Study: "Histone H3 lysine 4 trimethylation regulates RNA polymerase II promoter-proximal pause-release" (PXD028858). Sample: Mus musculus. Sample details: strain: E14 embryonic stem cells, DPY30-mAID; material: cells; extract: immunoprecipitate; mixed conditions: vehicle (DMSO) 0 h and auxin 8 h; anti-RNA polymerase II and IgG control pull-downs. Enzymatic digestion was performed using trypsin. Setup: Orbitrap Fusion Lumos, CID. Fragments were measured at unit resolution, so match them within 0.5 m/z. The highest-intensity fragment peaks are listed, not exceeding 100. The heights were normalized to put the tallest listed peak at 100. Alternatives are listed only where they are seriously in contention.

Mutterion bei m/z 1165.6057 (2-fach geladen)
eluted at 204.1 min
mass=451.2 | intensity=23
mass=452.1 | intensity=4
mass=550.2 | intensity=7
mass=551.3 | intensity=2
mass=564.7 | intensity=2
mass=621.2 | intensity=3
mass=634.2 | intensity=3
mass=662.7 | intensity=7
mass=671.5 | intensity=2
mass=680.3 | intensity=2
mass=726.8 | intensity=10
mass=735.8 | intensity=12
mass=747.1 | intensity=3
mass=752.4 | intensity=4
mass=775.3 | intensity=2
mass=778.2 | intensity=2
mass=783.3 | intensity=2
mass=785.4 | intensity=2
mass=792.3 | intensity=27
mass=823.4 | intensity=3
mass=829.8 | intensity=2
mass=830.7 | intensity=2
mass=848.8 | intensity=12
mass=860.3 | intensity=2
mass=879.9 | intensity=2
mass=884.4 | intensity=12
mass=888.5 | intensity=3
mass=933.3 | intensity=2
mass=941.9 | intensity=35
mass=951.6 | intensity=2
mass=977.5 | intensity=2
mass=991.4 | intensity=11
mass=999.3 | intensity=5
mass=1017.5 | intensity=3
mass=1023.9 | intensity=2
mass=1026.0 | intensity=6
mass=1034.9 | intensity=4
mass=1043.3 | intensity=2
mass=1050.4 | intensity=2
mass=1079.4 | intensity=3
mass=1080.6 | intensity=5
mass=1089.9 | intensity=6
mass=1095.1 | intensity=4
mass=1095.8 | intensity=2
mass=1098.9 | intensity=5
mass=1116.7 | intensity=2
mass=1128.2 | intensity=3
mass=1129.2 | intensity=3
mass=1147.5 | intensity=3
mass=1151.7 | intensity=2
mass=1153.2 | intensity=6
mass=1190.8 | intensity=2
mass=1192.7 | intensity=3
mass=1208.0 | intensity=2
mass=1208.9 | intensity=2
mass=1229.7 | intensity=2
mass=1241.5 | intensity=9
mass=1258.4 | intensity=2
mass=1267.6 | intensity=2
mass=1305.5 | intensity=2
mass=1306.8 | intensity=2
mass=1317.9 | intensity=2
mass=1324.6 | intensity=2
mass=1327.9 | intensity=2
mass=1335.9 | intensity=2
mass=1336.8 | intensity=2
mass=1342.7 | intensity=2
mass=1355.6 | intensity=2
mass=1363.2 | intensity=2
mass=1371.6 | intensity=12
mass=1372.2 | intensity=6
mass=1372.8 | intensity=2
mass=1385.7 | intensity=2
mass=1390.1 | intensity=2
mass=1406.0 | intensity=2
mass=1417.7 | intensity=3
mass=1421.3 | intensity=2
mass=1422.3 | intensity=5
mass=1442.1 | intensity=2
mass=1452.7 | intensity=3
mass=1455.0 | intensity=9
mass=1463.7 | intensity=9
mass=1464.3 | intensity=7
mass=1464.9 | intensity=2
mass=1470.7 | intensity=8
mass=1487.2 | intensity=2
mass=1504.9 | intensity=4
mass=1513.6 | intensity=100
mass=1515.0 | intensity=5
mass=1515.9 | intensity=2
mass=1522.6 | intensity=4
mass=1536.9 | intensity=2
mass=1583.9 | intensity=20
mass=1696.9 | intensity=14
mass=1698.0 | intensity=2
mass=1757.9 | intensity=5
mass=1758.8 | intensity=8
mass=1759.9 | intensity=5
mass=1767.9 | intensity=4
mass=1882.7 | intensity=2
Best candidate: [TMTpro]-ITHEVDELTQIIADVSQD [firm, 99%]
Formula: C94[13C]7H165N23[15N]2O37; Calculated monoisotopic mass: 2329.1974 Da; Cleavages seen: 10 of 17; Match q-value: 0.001; Protein match: DNA-directed RNA polymerase II subunit RPB9 (Polr2i, P60898); Location: 58-75; Neutral mass: 2329.197 Da; Cleavage: one end was not made by the enzyme; Residues whose order the peaks leave open: I1-V5, E7-L8, S16-D18
Fragment ions: 634.2 is y6, 726.8 is b10-H2O++, 735.8 is b10++, 747.1 is y7, 792.3 is b11++, 848.8 is b12++, 884.4 is b5, 941.9 is b14++, 991.4 is b15++, 999.3 is b6, 1241.5 is b8, 1324.6 is b9-H2O, 1342.7 is b9, 1452.7 is b10-H2O, 1470.7 is b10, 1583.9 is b11, 1696.9 is b12, 1698.0 is b12 M+1, 1767.9 is b13